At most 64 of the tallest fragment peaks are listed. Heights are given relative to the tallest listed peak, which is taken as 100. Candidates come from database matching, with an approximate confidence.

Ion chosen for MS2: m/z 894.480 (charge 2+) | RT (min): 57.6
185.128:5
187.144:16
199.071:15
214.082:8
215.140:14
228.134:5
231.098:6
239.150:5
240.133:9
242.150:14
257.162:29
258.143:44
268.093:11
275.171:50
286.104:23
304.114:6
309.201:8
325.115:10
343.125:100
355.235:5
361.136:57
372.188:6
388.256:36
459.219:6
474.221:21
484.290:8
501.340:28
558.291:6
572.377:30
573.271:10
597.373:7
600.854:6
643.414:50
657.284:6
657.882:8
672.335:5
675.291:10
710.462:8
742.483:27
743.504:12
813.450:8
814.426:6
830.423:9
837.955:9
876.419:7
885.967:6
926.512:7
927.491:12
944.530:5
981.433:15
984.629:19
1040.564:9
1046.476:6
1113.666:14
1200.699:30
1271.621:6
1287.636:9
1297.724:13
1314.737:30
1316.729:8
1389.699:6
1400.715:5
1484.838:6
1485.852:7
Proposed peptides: {"[+42.0106]-SSSGLNSEK[+114.0429]VAALIQK": "99%"}
PTMs: acetylation on the N-terminus and a diglycine remnant of ubiquitin on K9
Molecular formula: C75H130N22O28
Calculated mass: 1786.9425 Da
Matched intensity: 76%
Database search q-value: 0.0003
Protein match: Bleomycin hydrolase (BLMH, Q13867)
Location: 2-17
Species: Homo sapiens
Residues the ladder does not order: S1-S3, Q15-K16
Labelled peaks:
internal AL: 185.128
b2-H2O: 199.071
internal LN: 228.134
internal IQ: 242.150
y2-H2O: 257.162
y2-NH3: 258.143
y2: 275.171
b3-H2O: 286.104
b3: 304.114
b4-H2O: 343.125
internal LIQ: 355.235
b4: 361.136
internal EK[+114.0429]: 372.188
y3: 388.256
internal SEK[+114.0429]: 459.219
b5: 474.221
internal K[+114.0429]VAA: 484.290
y4: 501.340
internal SEK[+114.0429]V: 558.291
y5: 572.377
b10^2: 573.271
y10^2: 600.854
y6: 643.414
b7-H2O: 657.284
y11^2: 657.882
b7: 675.291
y7: 742.483
p-NH3^2: 885.967
y8: 984.629
b9: 1046.476
y9: 1113.666
y10: 1200.699
y11-NH3: 1297.724
y11: 1314.737
b13: 1400.715
y13: 1484.838
y13 iso1: 1485.852

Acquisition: Organism: Homo sapiens. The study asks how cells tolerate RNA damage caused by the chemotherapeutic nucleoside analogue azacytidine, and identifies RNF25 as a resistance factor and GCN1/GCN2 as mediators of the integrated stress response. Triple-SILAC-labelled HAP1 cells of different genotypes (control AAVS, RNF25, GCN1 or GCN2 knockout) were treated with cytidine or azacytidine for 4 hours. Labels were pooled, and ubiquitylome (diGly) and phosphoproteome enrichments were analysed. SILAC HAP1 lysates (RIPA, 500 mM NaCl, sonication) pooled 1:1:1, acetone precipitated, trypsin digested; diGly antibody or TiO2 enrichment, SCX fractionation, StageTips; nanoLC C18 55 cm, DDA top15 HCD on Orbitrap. Experimental condition: strain: HAP1; material: cells; dose: 5 µM; time: 4 hours; extract: diGly (ubiquitin remnant) peptide enrichment. Digestion enzyme: trypsin. Fragment spectra were generated by HCD and measured on Q Exactive Plus.